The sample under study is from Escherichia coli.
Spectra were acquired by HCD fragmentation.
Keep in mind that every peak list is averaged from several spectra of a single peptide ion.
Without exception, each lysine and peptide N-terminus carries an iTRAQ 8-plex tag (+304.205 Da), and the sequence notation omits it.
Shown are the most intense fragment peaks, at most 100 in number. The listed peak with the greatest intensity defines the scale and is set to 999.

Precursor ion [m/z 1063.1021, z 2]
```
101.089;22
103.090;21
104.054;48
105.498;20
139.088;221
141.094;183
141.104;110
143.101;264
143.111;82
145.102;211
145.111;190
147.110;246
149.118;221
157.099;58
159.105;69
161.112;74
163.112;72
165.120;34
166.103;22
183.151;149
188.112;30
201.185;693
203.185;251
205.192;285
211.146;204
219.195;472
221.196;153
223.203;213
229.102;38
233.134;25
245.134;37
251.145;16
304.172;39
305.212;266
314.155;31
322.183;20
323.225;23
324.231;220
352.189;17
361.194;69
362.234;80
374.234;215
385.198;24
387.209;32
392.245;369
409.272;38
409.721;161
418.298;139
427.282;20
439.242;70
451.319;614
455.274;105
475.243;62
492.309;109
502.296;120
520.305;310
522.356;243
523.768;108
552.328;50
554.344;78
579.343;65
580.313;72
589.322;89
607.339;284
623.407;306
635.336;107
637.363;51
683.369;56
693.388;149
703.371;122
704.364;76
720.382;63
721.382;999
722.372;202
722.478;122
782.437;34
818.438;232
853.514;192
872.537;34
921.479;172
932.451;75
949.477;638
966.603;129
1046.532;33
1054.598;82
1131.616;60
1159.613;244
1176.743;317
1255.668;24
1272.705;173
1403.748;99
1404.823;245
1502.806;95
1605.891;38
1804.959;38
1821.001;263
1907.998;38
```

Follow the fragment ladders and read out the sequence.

The precursor has m/z 1063.1021 and charge 2+, which gives a neutral mass of 2124.190 Da.

y ladder from the C-terminus, baseline water + proton = 19.018:
y1 451.319: +432.301 = K(+304.21)
y2 522.356: +71.037 = A
y3 623.407: +101.051 = T
y4 722.478: +99.071 = V
y5 853.514: +131.036 = M
y6 966.603: +113.089 = L/I
y8 1176.743: +210.140 = possibly L/I + P
y10 1404.823: +228.080 = possibly M + P, or N + N
y12 1605.891: +201.068 = possibly N + S
Subtract the last y ion from the whole peptide (MH+): 519.31 = possibly N + T, or Q + S, after taking off the terminal +304.21

Reading from the N-terminal end, the b series starts at a proton (1.007):
b1 392.245: +391.238 = S with the terminal +304.21
b2 520.305: +128.060 = Q
b3 607.339: +87.034 = S
b4 721.382: +114.043 = N
b5 818.438: +97.056 = P
b6 949.477: +131.039 = M
b7 1046.532: +97.055 = P
b8 1159.613: +113.081 = L/I
b9 1272.705: +113.092 = L/I
b10 1403.748: +131.043 = M
b11 1502.806: +99.058 = V
Remaining mass between the last b ion and MH+ - H2O: 604.38 = a gap (residues unknown)

Matched peptide: SQSNPMPIIMVTAK. Calculated mass: 2124.190 Da. Caveat: nothing in these steps tells L from I.

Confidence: secure, 99%
Peak assignments: [(104.054, "immonium M"), (183.151, "int. PI-CO"), (211.146, "int. PI"), (229.102, "int. PM"), (245.134, "int. IM"), (305.212, "cleaved tag"), (324.231, "int. PII"), (392.245, "b1"), (439.242, "int. PMPI"), (451.319, "y1"), (455.274, "int. MPII"), (492.309, "a2"), (502.296, "b2-H2O"), (520.305, "b2"), (522.356, "y2"), (552.328, "int. PMPII"), (554.344, "int. PIIMV"), (579.343, "a3"), (589.322, "b3-H2O"), (607.339, "b3"), (623.407, "y3"), (683.369, "int. PMPIIM"), (693.388, "a4"), (703.371, "b4-H2O"), (704.364, "b4-NH3"), (721.382, "b4"), (722.478, "y4"), (818.438, "b5"), (853.514, "y5"), (921.479, "a6"), (932.451, "b6-NH3"), (949.477, "b6"), (966.603, "y6"), (1046.532, "b7"), (1054.598, "precursor-NH3++"), (1131.616, "a8"), (1159.613, "b8"), (1176.743, "y8"), (1255.668, "b9-NH3"), (1272.705, "b9"), (1403.748, "b10"), (1404.823, "y10"), (1502.806, "b11"), (1605.891, "y12")]